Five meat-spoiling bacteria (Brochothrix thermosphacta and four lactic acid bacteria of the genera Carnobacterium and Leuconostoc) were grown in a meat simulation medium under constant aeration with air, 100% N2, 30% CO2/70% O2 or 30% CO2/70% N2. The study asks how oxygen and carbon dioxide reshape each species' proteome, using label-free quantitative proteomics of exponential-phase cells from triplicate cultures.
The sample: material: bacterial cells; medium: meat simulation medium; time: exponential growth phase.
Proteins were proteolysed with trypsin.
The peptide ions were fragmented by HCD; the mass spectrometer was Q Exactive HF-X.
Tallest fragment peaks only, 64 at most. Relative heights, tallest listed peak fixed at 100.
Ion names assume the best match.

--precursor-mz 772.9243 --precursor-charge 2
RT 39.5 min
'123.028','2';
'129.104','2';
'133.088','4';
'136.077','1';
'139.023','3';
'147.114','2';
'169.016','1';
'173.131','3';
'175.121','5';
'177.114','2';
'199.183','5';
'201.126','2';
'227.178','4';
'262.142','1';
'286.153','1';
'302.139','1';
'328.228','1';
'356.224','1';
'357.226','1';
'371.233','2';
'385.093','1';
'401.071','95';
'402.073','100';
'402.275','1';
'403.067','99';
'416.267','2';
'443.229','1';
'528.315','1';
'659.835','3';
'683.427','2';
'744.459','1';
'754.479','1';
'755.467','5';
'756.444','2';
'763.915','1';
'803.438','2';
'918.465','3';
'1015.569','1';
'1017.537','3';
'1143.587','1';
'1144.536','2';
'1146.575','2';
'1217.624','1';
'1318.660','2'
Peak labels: y(1) +K 147.114, y(2) +D 262.142, y(7) 803.438, y(8) +N[Deamidated] 918.465, y(9) +V 1017.537, y(10) +E 1146.575, y(11) +A 1217.624, y(12) +T 1318.660, y(12)(2+) 659.835, b(2) +LL 227.178, b(3) +T 328.228, b(5) +AE 528.315, y(1)-H2O 129.104, a(2) 199.183, prec-H2O(2+) 763.915
Likeliest peptide: LLTAEVN[Deamidated]GINKEDK
Probability: 0.90
Calculated mass: 1543.8094 Da | Precursor error: +16.0 ppm | Explained intensity: 9% | Measured neutral mass: 1543.834 Da